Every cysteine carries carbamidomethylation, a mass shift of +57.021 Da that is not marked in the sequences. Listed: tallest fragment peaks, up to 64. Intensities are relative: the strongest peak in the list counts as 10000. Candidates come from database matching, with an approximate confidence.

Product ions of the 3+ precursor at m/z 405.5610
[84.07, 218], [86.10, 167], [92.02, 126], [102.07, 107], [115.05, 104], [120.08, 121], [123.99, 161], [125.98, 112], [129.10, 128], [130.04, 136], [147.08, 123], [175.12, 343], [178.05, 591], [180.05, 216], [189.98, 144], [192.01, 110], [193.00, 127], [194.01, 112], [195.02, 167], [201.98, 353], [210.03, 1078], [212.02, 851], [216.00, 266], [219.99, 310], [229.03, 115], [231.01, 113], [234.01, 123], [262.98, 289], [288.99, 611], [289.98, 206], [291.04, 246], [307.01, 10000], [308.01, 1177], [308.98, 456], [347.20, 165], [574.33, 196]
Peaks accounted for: y1 +R = 175.12, y3 +AT = 347.20, y6 +GGL = 574.33, imm L/I = 86.10
Call: RKEEPGGLATR as its M+1 isotope, 40% / something unlisted, 60%
Precursor neutral mass: 1213.661 Da (M+1 peak)

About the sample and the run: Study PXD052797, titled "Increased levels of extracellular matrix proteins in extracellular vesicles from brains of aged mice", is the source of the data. Sampled organism(s): Mus musculus. Experimental condition: strain: C57BL/6J; material: brain extracellular vesicles. Proteolysis was carried out with trypsin. Measurements were performed with Q Exactive HF as the instrument.